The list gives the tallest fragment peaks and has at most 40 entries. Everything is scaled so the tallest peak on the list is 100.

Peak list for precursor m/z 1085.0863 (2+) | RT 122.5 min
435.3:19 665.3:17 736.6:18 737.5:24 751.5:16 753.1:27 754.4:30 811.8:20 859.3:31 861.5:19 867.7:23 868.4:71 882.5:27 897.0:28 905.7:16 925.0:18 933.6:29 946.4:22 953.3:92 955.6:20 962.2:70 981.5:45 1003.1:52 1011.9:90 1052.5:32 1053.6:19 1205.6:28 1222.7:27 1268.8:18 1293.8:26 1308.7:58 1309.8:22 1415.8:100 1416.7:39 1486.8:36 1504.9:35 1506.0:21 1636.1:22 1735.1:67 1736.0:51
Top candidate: TNLIAGLAPLKDTPVMVMGVE
ID confidence: very high
Also possible: -
Mods: none
Elemental formula: C96H165N23O29S2
Share of listed intensity explained: 50%
Bonds covered: 9 of 20
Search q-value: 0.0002
Source protein: Serine O-succinyltransferase (cys2, Q10341)
Residues: 421-441
Observed mass: 2168.158 Da
Matched peaks: {"y13": 1415.8, "b19^2": 962.2, "b17": 1735.1, "b13": 1308.7, "b17 iso1": 1736.0, "y13 iso1": 1416.7, "y14": 1486.8, "b15": 1504.9, "b8": 754.4, "b18^2": 933.6, "y11": 1205.6, "b15^2": 753.1, "b8-NH3": 737.5, "b16": 1636.1, "b13 iso1": 1309.8, "b15 iso1": 1506.0, "y4": 435.3, "y8": 861.5, "y6": 665.3}

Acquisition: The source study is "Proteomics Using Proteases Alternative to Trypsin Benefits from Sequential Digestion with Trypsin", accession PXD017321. Organism(s): Schizosaccharomyces pombe OY26. Sample details: strain: oy26; material: whole cell lysate; extract: in-gel digest with GluC. Peptides were generated by digestion with Glu-C. Instrument = LTQ Orbitrap Elite; fragmentation = CID. Fragments were measured at unit resolution, so match them within 0.5 m/z.